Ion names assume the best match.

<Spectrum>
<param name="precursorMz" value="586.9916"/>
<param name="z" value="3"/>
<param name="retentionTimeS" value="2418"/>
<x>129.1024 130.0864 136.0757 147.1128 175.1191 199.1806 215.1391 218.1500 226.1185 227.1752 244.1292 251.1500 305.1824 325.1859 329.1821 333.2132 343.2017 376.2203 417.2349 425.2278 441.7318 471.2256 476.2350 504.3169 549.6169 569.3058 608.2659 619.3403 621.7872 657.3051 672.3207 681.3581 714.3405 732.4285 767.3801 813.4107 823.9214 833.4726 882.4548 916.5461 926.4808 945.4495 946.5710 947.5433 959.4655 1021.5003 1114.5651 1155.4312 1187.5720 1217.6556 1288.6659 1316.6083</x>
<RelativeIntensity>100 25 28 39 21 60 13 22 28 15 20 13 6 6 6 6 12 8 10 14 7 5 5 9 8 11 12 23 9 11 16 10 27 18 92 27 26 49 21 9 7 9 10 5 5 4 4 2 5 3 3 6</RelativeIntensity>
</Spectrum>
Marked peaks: y_1 +K (147.1128), y_3 +TG (305.1824), y_4 +A (376.2203), y_5 +K (504.3169), y_6 +D (619.3403), y_7 +I (732.4285), y_8 +T (833.4726), y_8++ (417.2349), y_9 +I (946.5710), y_12 +GDV (1217.6556), b_2 +DK (244.1292), b_3 +V (343.2017), b_7 (714.3405), b_8 +V (813.4107), b_9 +I (926.4808), y_1-H2O (129.1024), y_1-NH3 (130.0864), b_2-H2O (226.1185), b_3-H2O (325.1859)
Best hit: DKVQAGDVITIDKATGK
Confidence in the match: 99%
Modified residues: none; Molecular formula: C75H131N21O27; Precursor mass error: +0.4 ppm; Explained intensity: 47%; Organism: Mus musculus; Precursor neutral mass: 1757.953 Da

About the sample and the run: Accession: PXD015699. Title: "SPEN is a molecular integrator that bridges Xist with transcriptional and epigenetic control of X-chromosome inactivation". The sample analysed here came from Mus musculus. Conditions of this sample: material: nuclear extract; extract: GFP-trap immunoprecipitate. The digest was prepared with trypsin. Fragmentation: HCD; instrument: Q Exactive HF-X.